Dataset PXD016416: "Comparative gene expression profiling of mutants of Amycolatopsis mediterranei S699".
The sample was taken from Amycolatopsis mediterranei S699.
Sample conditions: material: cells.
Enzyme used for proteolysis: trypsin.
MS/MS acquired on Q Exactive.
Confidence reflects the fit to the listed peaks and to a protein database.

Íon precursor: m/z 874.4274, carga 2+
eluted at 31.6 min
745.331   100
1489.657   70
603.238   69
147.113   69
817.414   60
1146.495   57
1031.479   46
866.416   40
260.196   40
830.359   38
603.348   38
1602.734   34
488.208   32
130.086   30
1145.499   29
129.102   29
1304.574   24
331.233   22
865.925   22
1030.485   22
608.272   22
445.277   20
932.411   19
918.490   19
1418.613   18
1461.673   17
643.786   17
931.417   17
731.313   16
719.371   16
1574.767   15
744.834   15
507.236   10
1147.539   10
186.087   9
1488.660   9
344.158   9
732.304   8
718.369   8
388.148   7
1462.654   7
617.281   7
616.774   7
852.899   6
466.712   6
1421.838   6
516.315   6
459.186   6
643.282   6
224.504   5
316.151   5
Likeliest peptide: DRTDDQVTVDSANAIK (prob. 99%)
Modified residues: none
Calculated monoisotopic mass: 1746.8384 Da
Precursor error: +1.0 ppm
Explained intensity: 50%
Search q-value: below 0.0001
Protein match: Isocitrate dehydrogenase [NADP] (RAM_04255, A0A9R0U699)
Position in protein: 50-65
Taxon: Amycolatopsis mediterranei
Ion assignments:
129.102,y1-H2O
130.086,y1-NH3
147.113,y1
186.087,internal AN
260.196,y2
316.151,internal TVD
331.233,y3
344.158,internal SANA
388.148,internal DSAN
445.277,y4
488.208,b4
507.236,b9-NH3++
516.315,y5
603.238,b5
603.348,y6
616.774,b11++
617.281,b11++ isotope
643.282,b12-H2O++
643.786,b12-NH3++
718.369,y7
744.834,b14++
830.359,b7
865.925,p-NH3++
918.490,y9
931.417,b8
1030.485,b9
1145.499,b10
1488.660,b14